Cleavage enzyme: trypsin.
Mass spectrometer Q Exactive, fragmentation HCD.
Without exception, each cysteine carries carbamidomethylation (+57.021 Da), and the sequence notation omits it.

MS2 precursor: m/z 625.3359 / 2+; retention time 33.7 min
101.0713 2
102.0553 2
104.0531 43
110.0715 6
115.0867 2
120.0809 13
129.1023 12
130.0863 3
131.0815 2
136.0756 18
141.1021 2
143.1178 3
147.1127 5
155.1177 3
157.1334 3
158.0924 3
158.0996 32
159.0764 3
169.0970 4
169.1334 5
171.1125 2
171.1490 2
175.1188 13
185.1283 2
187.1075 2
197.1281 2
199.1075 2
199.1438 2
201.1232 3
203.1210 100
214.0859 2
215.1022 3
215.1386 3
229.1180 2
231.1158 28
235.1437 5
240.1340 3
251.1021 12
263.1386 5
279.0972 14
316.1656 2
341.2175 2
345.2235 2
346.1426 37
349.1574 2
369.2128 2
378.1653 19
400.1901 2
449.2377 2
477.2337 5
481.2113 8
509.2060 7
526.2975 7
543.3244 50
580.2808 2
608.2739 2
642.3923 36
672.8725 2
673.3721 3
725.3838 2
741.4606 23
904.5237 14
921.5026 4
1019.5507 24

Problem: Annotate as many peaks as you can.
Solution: 175.1188 y1; 345.2235 y3; 543.3244 y5; 642.3923 y6; 741.4606 y7; 904.5237 y8; 1019.5507 y9; 231.1158 b2; 346.1426 b3; 509.2060 b4; 608.2739 b5; 158.0924 y1-NH3; 526.2975 y5-NH3; 203.1210 a2; 481.2113 a4; 580.2808 a5; 131.0815 TG-CO internal; 143.1178 GI-CO internal; 159.0764 TG internal; 169.1334 VP-CO internal; 171.1125 GI internal; 171.1490 VV-CO internal; 187.1075 VD-CO internal; 197.1281 VP internal; 199.1075 PT internal; 199.1438 VV internal; 215.1022 VD internal; 235.1437 YV-CO internal; 251.1021 DY-CO internal; 263.1386 YV internal; 279.0972 DY internal; 369.2128 PTGI internal; 378.1653 VDY internal; 477.2337 VDYV internal; 104.0531 imm M; 136.0756 imm Y

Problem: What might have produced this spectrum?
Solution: MVDYVVPTGIR
How sure: 99%

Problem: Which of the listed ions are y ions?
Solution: y1, y3, y5, y6, y7, y8 and y9.

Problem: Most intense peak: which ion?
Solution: m/z 203.1210 = a2; the first 2 residues (MV), charge 1+, minus CO.

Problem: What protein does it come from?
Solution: 2,3,4,5-tetrahydropyridine-2,6-dicarboxylate N-succinyltransferase (dapD, B6EGE4), residues 179 to 189.

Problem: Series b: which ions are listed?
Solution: b2, b3, b4 and b5.